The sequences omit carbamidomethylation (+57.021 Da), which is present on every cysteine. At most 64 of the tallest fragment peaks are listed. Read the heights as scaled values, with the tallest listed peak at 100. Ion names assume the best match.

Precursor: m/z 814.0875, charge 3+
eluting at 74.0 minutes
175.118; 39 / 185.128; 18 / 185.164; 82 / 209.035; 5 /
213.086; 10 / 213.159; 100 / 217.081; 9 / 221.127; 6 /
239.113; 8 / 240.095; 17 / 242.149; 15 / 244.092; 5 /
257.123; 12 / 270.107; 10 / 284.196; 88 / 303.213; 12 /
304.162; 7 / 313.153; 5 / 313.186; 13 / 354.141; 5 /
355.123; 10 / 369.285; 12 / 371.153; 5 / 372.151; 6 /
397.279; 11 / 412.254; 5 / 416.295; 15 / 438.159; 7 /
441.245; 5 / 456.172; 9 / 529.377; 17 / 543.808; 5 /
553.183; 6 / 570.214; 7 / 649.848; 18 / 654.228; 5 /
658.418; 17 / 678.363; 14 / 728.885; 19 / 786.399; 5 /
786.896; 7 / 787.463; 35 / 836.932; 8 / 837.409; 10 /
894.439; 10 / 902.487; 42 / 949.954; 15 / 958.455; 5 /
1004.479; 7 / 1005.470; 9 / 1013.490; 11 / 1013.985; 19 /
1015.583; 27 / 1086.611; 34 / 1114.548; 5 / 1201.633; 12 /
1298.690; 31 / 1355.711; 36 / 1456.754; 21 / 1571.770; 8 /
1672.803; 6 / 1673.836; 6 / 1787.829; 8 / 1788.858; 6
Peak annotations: 175.118 = y1 +R, 303.213 = y2 +K, 416.295 = y3 +L, 529.377 = y4 +L, 658.418 = y5 +E, 787.463 = y6 +E, 902.487 = y7 +D, 1015.583 = y8 +L, 1086.611 = y9 +A, 543.808 = y9++, 1201.633 = y10 +D, 1298.690 = y11 +P, 649.848 = y11++, 1355.711 = y12 +G, 678.363 = y12++, 1456.754 = y13 +T, 728.885 = y13++, 1571.770 = y14 +D, 786.399 = y14++, 836.932 = y15++ +T, 894.439 = y16++ +D, 958.455 = y17++ +Q, 1114.548 = y20++ +AIQ, 213.159 = b2 +LV, 284.196 = b3 +A, 397.279 = b4 +I, 949.954 = y17-NH3++, 1013.490 = y18-H2O++, 1013.985 = y18-NH3++, 185.164 = a2, 369.285 = a4, 185.128 = int(AI), 213.086 = int(PD), 217.081 = int(DT), 242.149 = int(IQ), 244.092 = int(QD), 257.123 = int(QQ), 270.107 = int(GPD), 313.186 = int(AIQ), 371.153 = int(DTGP), 372.151 = int(QQD), 412.254 = int(VAIQ), 441.245 = int(AIQQ), 786.896 = y14++ isotope
Proposed peptides:
* LVAIQQDTDTGPDALDEELLKR	99%
Modifications: none
Molecular formula: C104H174N28O39
Calculated monoisotopic mass: 2439.2493 Da
Precursor error: -3.5 ppm
Taxon: Nitrospira moscoviensis
Stretches of unproven order: L1-V2

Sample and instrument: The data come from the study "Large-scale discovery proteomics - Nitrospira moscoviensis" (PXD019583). organism=Nitrospira moscoviensis. Sample details: run type: fraction series; strain: M-1; genome: NZ_CP011801.1; material: cells; medium: NOB mineral salts medium with nitrite; setting: membrane bioreactor, steady state; extract: soluble protein fraction, high pH reversed-phase fractionated; fraction: high pH fraction 8. Protease: trypsin. The instrument was Q Exactive.